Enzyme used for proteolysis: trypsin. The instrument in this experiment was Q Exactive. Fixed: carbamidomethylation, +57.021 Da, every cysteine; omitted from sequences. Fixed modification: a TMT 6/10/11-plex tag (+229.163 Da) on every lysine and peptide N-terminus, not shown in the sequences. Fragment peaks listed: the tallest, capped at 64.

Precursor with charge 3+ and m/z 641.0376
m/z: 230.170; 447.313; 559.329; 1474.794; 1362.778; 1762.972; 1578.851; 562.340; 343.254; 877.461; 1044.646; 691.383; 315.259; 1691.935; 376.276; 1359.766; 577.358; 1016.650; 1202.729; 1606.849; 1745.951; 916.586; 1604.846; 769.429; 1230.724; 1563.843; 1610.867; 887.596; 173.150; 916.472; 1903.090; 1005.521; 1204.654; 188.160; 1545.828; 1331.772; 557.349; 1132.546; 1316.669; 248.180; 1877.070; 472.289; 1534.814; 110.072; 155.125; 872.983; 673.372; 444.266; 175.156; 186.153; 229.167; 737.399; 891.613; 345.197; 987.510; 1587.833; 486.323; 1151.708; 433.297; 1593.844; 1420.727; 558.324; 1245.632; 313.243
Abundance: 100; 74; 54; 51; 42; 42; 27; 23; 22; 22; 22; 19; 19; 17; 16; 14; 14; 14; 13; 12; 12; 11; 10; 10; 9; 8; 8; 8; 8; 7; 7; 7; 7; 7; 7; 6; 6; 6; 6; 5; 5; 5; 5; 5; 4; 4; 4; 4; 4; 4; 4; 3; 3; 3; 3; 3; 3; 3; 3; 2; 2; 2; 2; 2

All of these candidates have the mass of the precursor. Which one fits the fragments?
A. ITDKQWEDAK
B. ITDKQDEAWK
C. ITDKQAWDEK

Choose A, ITDKQWEDAK. Matched b and y ions per candidate: 16 for A, 11 for B and 10 for C.

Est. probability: 99%
Fragment annotation:
- 230.170: tag ion
- 447.313: y(2)
- 559.329: b(3)
- 1474.794: b(8)
- 1362.778: y(7)
- 1578.851: y(9)
- 562.340: y(3)
- 343.254: b(1)
- 877.461: y(5)
- 1044.646: b(5)
- 691.383: y(4)
- 315.259: a(1)
- 376.276: y(1)
- 1359.766: b(7)
- 1016.650: a(5)
- 1202.729: a(6)
- 916.586: b(4)
- 1230.724: b(6)
- 1005.521: y(6)
- 1545.828: b(9)
- 1331.772: a(7)
- 673.372: y(4)-H2O
- 987.510: y(6)-H2O
- 486.323: KQ internal